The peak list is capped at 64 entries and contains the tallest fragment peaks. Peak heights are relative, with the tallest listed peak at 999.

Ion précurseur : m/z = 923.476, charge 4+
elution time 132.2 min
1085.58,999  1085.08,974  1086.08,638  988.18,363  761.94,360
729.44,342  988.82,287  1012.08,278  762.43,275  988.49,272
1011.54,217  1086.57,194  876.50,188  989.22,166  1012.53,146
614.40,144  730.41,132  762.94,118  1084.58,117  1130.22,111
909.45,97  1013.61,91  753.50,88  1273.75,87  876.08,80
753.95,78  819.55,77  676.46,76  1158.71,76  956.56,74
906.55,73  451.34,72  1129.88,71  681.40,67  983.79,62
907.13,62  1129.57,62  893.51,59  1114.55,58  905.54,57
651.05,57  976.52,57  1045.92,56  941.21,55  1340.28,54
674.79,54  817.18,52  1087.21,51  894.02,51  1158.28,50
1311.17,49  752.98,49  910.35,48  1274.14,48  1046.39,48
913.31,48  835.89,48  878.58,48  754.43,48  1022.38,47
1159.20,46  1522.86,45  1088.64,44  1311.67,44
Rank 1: (+304.21)-FSK(+304.21)EEIDQM(+15.99)FAAFPPDVTGNLDYK(+304.21), probability 90%
Molecular formula: C147[13C]21H256N37[15N]3O50S | Explained intensity: 28% | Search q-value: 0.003 | Precursor neutral mass: 3689.875 Da
Peak labels: 451.34 y1, 614.40 y2, 729.44 y3, 730.41 y3 isotope, 761.94 y11++, 906.55 y14++, 956.56 y5, 1011.54 b12++, 1085.08 b13++, 1114.55 y7, 1311.67 y9-NH3, 1522.86 y11

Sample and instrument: Sample from Rattus norvegicus. Sample conditions: strain: Sprague Dawley; material: primary neonatal cardiomyocytes; treatment: anti-Flag immunoprecipitation; medium: DMEM/F12 with 10% fetal bovine serum; mixed conditions: 3 Flag-MEF2A transfected and 3 non-transfected control IPs. The proteins underwent trypsin digestion. How were the spectra acquired? On Orbitrap Fusion, using CID. Fragments were measured at unit resolution, so match them within 0.5 m/z.